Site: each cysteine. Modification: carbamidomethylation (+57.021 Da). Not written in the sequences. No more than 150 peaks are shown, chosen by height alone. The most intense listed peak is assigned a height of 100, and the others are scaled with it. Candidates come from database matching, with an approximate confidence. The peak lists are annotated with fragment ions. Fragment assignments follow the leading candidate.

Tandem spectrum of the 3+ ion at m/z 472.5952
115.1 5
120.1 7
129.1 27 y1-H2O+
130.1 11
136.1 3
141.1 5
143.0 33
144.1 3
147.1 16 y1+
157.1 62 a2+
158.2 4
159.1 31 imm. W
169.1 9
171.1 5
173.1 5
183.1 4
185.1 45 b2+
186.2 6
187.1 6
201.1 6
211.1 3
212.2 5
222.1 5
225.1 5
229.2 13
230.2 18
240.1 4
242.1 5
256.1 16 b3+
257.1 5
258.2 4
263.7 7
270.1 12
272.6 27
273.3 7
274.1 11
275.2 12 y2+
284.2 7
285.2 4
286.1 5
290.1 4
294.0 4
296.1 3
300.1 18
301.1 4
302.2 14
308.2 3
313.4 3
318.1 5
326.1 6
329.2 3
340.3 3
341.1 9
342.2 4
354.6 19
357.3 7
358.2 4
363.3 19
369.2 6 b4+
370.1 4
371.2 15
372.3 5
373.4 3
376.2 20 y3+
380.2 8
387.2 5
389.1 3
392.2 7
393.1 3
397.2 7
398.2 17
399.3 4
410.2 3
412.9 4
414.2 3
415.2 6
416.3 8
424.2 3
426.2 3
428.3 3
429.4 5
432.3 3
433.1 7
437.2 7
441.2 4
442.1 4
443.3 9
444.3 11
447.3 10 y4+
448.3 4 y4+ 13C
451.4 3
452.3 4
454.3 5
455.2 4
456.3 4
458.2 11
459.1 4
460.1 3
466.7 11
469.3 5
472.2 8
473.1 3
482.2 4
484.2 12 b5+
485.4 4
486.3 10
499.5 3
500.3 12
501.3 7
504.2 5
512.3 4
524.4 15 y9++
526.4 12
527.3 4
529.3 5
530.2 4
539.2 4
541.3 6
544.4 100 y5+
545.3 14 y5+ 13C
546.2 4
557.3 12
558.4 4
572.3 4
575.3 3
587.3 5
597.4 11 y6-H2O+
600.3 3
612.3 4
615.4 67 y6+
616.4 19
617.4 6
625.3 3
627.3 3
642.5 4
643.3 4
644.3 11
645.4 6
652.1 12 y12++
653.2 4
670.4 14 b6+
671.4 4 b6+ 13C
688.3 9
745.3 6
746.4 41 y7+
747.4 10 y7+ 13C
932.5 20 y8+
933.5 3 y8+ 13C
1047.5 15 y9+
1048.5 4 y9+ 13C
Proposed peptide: IAALDWMAPATKK
ID confidence: 99%
PTMs: none; Chemical formula: C65H106N16O17S; Calculated mass: 1414.7643 Da; Matched intensity: 42%; Bonds covered: 12 of 12; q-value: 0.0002; Residues the ladder does not order: none

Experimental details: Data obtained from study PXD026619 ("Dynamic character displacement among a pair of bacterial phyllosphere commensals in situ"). The study's record names Rhizobium sp. Leaf68 and Sphingomonas sp. Leaf257. Two leaf commensal bacteria, Sphingomonas Leaf257 and Rhizobium Leaf68, were recovered from Arabidopsis phyllosphere after mono- or co-colonization and their proteomes compared. Growth on agar served as a reference to in planta conditions. The aim was to test whether co-occurrence shifts proteome allocation. Digestion enzyme: trypsin. Fragmentation was carried out by HCD, with Orbitrap Fusion as the instrument. Low-resolution MS/MS; allow 0.5 m/z on fragment masses.